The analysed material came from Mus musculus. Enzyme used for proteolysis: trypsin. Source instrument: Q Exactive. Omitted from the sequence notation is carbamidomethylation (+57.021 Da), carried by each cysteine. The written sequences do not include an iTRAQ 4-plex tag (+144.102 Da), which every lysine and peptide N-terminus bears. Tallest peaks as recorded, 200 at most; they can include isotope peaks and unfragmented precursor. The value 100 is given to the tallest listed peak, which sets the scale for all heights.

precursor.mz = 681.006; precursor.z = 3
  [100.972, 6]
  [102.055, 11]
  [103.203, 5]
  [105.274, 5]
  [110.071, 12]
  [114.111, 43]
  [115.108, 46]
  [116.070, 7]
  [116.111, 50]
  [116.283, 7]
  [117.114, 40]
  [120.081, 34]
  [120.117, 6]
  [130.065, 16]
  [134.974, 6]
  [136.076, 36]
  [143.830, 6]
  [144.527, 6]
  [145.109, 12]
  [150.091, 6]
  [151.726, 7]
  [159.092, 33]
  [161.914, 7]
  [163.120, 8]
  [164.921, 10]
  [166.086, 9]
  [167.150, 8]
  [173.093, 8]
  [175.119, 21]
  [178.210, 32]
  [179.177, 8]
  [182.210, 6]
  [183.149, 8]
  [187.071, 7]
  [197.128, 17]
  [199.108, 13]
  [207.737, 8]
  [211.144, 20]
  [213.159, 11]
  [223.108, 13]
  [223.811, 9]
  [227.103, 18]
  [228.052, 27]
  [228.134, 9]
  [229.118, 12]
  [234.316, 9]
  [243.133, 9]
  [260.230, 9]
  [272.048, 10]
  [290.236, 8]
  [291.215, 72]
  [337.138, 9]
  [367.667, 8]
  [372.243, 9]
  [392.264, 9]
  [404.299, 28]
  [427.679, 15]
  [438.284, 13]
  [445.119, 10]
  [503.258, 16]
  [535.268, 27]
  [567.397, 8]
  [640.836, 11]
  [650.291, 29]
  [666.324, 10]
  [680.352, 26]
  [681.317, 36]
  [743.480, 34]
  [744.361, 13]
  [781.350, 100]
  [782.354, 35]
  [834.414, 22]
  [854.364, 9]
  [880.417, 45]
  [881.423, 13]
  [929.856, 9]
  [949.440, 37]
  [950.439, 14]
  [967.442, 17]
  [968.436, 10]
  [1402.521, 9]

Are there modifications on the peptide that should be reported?
No modifications to list.

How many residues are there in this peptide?
Residues: 17.

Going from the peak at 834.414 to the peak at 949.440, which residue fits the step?
It works out to 115.026, which fits aspartate (D) (residue mass 115.027).

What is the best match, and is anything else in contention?
* ATEGYDVVLDAIDTMQR (99%)

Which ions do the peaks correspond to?
102.055 Imm-E | 114.111 tag reporter | 115.108 tag reporter | 116.111 tag reporter | 117.114 tag reporter | 136.076 Imm-Y | 145.109 intact tag | 175.119 y(1) | 503.258 b(4) | 535.268 y(4) | 650.291 y(5) | 666.324 b(5) | 781.350 b(6) | 782.354 b(6) 13C | 834.414 y(7) | 880.417 b(7) | 881.423 b(7) 13C | 949.440 y(8) | 950.439 y(8) 13C

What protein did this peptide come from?
Pleckstrin homology domain containing, family G (with RhoGef domain) member 1 (Plekhg1, A0A5F8MPP0), residues 343 to 359.

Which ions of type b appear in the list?
b4, b5, b6 and b7.

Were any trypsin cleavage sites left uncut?
Zero.